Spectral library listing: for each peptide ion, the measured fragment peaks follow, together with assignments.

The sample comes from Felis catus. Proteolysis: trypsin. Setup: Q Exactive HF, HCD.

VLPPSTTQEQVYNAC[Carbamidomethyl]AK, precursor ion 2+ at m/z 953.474
1. 133.04 = 0.06 "imm. C(cam)"
2. 136.08 = 0.16 "imm. Y"
3. 138.05 = 0.17
4. 147.11 = 0.18 "y1"
5. 168.07 = 0.06
6. 175.12 = 0.06
7. 185.09 = 0.04 "internal-PS"
8. 185.17 = 0.08 "a2"
9. 186.08 = 0.03
10. 186.12 = 0.06
11. 187.15 = 0.04
12. 195.11 = 0.05 "internal-PP"
13. 204.09 = 0.17
14. 213.16 = 0.13 "b2"
15. 213.37 = 0.04
16. 215.14 = 0.05
17. 218.15 = 0.16 "y2"
18. 232.07 = 0.04 "internal-AC[Carbamidomethyl]"
19. 278.11 = 0.06 "internal-YN"
20. 282.15 = 0.06 "internal-PPS"
21. 359.11 = 0.03
22. 378.18 = 0.27 "y3"
23. 383.20 = 0.07
24. 435.21 = 0.03
25. 449.22 = 0.19 "y4"
26. 454.81 = 0.03
27. 484.24 = 0.04 "internal-PPSTT"
28. 563.26 = 0.18 "y5"
29. 726.32 = 0.15 "y6"
30. 741.34 = 0.07 "y13-H2O^2"
31. 763.31 = 0.04
32. 769.38 = 0.04
33. 798.86 = 0.14 "y14^2"
34. 799.38 = 0.06
35. 825.39 = 0.14 "y7"
36. 838.40 = 0.04 "y15-H2O^2"
37. 838.90 = 0.12
38. 839.38 = 0.04
39. 844.43 = 0.05
40. 847.40 = 1.00 "y15^2"
41. 869.40 = 0.15
42. 904.46 = 0.06
43. 940.47 = 0.04
44. 968.47 = 0.25
45. 969.46 = 0.04
46. 1082.49 = 0.06 "y9"
47. 1131.54 = 0.07
48. 1472.78 = 0.03
49. 1499.68 = 0.07 "y13"
50. 1596.72 = 0.06 "y14"
51. 1694.75 = 0.04
ID confidence: 0.99

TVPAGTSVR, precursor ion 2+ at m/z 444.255
1. 70.07 = 1.00 "imm. P"
2. 72.08 = 0.23 "imm. V"
3. 74.06 = 0.07 "a1"
4. 84.05 = 0.10
5. 84.08 = 0.29
6. 86.10 = 0.37
7. 101.07 = 0.13 "internal-AG-CO"
8. 101.11 = 0.02
9. 102.06 = 0.07
10. 128.11 = 0.04
11. 129.07 = 0.05 "internal-AG"
12. 129.10 = 0.44
13. 130.09 = 0.09
14. 131.08 = 0.02
15. 141.10 = 0.37 "internal-PA-CO"
16. 143.12 = 0.06
17. 147.11 = 0.26
18. 157.13 = 0.05
19. 158.09 = 0.02 "y1-NH3"
20. 169.10 = 0.21 "internal-PA"
21. 173.13 = 0.85 "a2"
22. 175.12 = 0.16 "y1"
23. 185.09 = 0.02
24. 185.13 = 0.15
25. 185.16 = 0.02
26. 197.13 = 0.13 "internal-VP"
27. 201.12 = 0.11 "b2"
28. 203.10 = 0.02
29. 208.80 = 0.02
30. 215.14 = 0.18
31. 225.12 = 0.03
32. 226.12 = 0.05 "internal-PAG"
33. 228.17 = 0.03
34. 240.13 = 0.04
35. 242.19 = 0.03
36. 243.13 = 0.03
37. 244.16 = 0.03
38. 254.15 = 0.03
39. 257.16 = 0.03 "y2-NH3"
40. 258.14 = 0.03
41. 260.20 = 0.17
42. 275.21 = 0.04
43. 281.12 = 0.02
44. 299.13 = 0.02
45. 327.17 = 0.03 "internal-PAGT"
46. 331.23 = 0.07
47. 333.17 = 0.02
48. 335.19 = 0.03 "y7-H2O^2"
49. 344.19 = 0.37 "y7^2"
50. 361.22 = 0.03 "y3"
51. 374.28 = 0.03
52. 379.20 = 0.02
53. 404.21 = 0.04
54. 416.22 = 0.02
55. 462.27 = 0.03 "y4"
56. 501.28 = 0.02 "y5-H2O"
57. 519.29 = 0.40 "y5"
58. 546.26 = 0.05
59. 574.39 = 0.02
60. 590.33 = 0.51 "y6"
61. 645.32 = 0.04
62. 669.37 = 0.02 "y7-H2O"
63. 670.35 = 0.02 "y7-NH3"
64. 687.38 = 0.38 "y7"
ID confidence: 0.99